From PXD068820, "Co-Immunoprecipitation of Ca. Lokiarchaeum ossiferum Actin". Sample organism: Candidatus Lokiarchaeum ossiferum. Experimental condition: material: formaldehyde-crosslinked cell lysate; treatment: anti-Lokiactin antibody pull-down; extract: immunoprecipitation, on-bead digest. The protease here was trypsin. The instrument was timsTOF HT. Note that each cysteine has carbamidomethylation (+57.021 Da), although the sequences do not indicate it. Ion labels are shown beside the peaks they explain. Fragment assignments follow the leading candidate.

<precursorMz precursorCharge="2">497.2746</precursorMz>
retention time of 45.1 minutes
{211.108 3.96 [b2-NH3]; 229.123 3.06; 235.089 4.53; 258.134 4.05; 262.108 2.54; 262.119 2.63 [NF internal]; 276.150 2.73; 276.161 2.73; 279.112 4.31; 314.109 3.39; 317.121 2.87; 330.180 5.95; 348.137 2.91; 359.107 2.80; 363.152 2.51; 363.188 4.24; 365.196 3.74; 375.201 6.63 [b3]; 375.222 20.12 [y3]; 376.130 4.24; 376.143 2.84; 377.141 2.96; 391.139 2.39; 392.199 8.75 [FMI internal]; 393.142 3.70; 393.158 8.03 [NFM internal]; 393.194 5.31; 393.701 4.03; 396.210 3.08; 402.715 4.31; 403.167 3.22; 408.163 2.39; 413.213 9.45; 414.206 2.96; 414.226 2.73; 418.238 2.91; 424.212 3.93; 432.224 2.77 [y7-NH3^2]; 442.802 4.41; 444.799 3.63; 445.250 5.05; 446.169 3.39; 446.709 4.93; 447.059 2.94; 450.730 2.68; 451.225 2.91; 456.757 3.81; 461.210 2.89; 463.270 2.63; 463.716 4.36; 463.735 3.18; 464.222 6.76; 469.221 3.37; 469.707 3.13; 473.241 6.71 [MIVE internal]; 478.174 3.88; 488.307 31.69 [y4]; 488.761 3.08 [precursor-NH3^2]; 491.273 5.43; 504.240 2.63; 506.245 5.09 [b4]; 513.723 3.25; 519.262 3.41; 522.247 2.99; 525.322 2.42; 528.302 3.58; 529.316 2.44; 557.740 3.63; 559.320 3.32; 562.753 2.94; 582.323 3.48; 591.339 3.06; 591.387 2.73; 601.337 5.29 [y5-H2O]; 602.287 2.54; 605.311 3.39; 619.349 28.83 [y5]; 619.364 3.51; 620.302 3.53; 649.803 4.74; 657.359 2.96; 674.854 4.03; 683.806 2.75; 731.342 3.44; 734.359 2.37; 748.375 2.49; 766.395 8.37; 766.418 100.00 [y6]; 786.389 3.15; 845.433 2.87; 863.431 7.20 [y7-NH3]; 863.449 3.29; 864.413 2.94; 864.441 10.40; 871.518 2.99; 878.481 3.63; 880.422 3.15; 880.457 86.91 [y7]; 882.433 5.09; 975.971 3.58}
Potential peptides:
1) INFMIVEK - 99%
Elemental formula: C46H76N10O12S
Calculated monoisotopic mass: 992.5365 Da
Precursor mass error: -1.9 ppm
Explained intensity: 52%
Cleavages seen: 5 of 7
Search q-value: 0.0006
Protein match: Uncharacterized protein (NEF87_005119, A0ABY6HZ82)
Protein positions: 48-55
Species: Candidatus Lokiarchaeum
Order not shown by the fragments: V6-K8